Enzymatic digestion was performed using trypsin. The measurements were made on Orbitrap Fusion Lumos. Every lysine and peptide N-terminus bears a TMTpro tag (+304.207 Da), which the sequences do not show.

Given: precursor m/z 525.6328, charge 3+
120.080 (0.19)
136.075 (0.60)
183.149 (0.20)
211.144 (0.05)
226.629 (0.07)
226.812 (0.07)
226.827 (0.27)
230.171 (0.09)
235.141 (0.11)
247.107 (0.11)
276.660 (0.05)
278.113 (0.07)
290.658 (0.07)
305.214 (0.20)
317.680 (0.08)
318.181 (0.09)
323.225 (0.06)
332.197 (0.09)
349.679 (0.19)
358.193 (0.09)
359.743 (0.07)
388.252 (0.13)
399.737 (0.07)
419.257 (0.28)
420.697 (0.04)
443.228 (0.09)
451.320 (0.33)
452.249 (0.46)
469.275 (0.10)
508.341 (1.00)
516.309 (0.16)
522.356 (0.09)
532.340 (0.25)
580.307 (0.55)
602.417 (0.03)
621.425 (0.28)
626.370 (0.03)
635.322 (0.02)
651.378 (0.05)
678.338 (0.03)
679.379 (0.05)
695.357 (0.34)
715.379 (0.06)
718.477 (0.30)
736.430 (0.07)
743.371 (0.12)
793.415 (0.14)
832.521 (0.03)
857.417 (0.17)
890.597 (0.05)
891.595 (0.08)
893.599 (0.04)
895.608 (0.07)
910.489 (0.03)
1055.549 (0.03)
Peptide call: M[+15.9949]QYNPLGK
Confidence in the match: confident, 99%
Modifications: oxidation on M1
Elemental formula: C58[13C]14H117N13[15N]4O19S
Monoisotopic mass: 1573.8783 Da
Intensity explained: 57%
Bond coverage: 7 of 7
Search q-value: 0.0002
Identified fragments: 508.341 = y2, 136.075 = imm. Y, 580.307 = b2, 452.249 = b1, 451.320 = y1, 718.477 = y4, 621.425 = y3, 183.149 = internal PL-CO, 305.214 = intact tag, 857.417 = b4, 516.309 = b2-CH4SO, 793.415 = b4-CH4SO, 743.371 = b3, 359.743 = y4(2+), 278.113 = internal YN, 715.379 = a3, 211.144 = internal PL, 832.521 = y5